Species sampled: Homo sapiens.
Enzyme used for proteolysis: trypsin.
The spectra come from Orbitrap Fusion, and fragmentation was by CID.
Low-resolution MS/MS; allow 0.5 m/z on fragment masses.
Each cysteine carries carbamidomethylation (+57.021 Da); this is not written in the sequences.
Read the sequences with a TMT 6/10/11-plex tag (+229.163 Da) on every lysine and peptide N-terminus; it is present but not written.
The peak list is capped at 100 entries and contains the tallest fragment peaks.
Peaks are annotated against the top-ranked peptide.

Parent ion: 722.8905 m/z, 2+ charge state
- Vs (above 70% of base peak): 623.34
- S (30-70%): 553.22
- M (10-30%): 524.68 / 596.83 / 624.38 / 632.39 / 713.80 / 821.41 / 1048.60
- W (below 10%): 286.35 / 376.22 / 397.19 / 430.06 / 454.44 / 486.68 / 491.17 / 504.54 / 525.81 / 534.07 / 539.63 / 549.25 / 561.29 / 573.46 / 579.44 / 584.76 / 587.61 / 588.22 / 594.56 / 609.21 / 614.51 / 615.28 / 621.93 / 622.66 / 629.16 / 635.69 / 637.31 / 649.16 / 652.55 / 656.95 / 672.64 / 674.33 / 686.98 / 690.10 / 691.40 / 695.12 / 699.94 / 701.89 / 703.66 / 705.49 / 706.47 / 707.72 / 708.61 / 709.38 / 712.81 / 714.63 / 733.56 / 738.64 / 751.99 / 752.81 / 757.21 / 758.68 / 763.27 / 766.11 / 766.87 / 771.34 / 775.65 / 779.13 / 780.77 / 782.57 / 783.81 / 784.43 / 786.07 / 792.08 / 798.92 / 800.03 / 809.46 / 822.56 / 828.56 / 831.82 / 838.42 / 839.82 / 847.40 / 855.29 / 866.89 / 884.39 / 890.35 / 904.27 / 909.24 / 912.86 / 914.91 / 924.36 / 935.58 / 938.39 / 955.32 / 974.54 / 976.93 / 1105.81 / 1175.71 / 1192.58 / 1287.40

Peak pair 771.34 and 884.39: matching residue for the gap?
Difference 113.05, in line with leucine or isoleucine (L/I) (residue mass 113.08).

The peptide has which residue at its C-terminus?
Tyrosine, written Y.

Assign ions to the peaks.
397.19 is y4, 771.34 is y7, 884.39 is y8, 561.29 is b3, 674.33 is b4, 821.41 is b5, 935.58 is b6, 1048.60 is b7, 1105.81 is b8, 1192.58 is b9, 713.80 is p-H2O²⁺, 822.56 is b5 isotope

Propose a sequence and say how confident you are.
1. TVMLFNLGSAY (secure, 99%)

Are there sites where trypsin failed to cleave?
There are none.

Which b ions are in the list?
b3, b4, b5, b6, b7, b8 and b9.